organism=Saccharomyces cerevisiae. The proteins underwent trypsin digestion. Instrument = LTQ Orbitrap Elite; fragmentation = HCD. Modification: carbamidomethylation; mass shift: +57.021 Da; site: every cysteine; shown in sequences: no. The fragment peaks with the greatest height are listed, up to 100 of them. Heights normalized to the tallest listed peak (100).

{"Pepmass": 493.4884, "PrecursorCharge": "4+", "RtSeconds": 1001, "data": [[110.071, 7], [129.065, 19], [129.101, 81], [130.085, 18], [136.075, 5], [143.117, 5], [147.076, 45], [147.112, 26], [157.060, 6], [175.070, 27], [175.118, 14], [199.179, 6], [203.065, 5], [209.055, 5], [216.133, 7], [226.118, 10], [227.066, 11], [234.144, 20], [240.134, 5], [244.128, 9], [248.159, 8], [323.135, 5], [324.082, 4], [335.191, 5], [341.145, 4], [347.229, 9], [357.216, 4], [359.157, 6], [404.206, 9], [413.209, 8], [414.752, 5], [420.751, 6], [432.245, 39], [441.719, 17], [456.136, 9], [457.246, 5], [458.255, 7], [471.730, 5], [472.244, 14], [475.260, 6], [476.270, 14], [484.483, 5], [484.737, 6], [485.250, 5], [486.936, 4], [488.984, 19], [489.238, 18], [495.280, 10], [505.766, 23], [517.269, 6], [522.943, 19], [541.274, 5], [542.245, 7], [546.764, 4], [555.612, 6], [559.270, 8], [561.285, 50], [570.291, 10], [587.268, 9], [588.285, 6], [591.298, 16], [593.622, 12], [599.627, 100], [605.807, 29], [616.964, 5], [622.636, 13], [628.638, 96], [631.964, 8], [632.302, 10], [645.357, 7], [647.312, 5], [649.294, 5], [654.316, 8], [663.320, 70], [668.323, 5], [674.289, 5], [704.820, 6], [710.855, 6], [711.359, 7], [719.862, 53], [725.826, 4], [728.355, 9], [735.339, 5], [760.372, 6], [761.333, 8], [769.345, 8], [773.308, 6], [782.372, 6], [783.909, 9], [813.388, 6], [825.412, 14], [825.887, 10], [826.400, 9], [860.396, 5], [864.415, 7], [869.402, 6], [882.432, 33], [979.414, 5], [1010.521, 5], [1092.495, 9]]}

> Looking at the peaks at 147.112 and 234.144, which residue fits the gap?
The distance between the peaks is 87.032, which fits the residue mass of serine (S), 87.032.

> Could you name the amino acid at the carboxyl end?
Lysine [K].

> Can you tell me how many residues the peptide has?
It has 18 residues.

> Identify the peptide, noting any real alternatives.
SSDDKIDAEKGPHDELSK (confident)

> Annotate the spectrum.
147.11: y(1)
234.14: y(2)
347.23: y(3)
476.27: y(4)
591.30: y(5)
728.36: y(6)
825.41: y(7)
413.21: y(7)^2+
882.43: y(8)
441.72: y(8)^2+
1010.52: y(9)
505.77: y(9)^2+
570.29: y(10)^2+
605.81: y(11)^2+
404.21: y(11)^3+
663.32: y(12)^2+
719.86: y(13)^2+
783.91: y(14)^2+
522.94: y(14)^3+
561.29: y(15)^3+
599.63: y(16)^3+
628.64: y(17)^3+
471.73: y(17)^4+
175.07: b(2)
761.33: b(7)
542.25: b(15)^3+
869.40: b(16)^2+
129.10: y(1)-18
130.09: y(1)-17
216.13: y(2)-18
864.42: y(8)-18
654.32: y(12)-18^2+
710.86: y(13)-18^2+
157.06: b(2)-18
860.40: b(16)-18^2+
147.08: a(2)
488.98: precursor-18^4+
203.07: internal-SD
244.13: internal-DK
357.22: internal-DKI
359.16: internal-DDK
472.24: internal-DDKI
110.07: Imm-H
489.24: precursor-18^4+ isotope
711.36: y(13)-18^2+ isotope